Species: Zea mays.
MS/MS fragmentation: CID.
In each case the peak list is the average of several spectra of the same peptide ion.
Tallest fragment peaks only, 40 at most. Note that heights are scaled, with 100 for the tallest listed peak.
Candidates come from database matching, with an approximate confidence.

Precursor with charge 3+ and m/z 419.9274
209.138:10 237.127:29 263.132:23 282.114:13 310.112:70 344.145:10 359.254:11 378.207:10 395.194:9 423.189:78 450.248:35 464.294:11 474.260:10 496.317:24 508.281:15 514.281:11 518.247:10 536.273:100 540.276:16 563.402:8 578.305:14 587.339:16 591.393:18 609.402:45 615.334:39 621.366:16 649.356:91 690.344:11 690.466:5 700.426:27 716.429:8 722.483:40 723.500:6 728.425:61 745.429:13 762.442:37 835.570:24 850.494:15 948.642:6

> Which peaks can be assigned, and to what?
y3 +VIK (359.254), y4 +H (496.317), y5 +L (609.402), y6 +L (722.483), y7 +L (835.570), y8 +L (948.642), b3 +GDH (310.112), b4 +L (423.189), b5 +L (536.273), b6 +L (649.356), b7 +L (762.442), b8^2 +H (450.248), a3 (282.114), a4 (395.194), a5 (508.281), a6 (621.366), internal HV-28 (209.138), internal HV (237.127)

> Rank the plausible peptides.
GDHLLLLHVIK - 0.99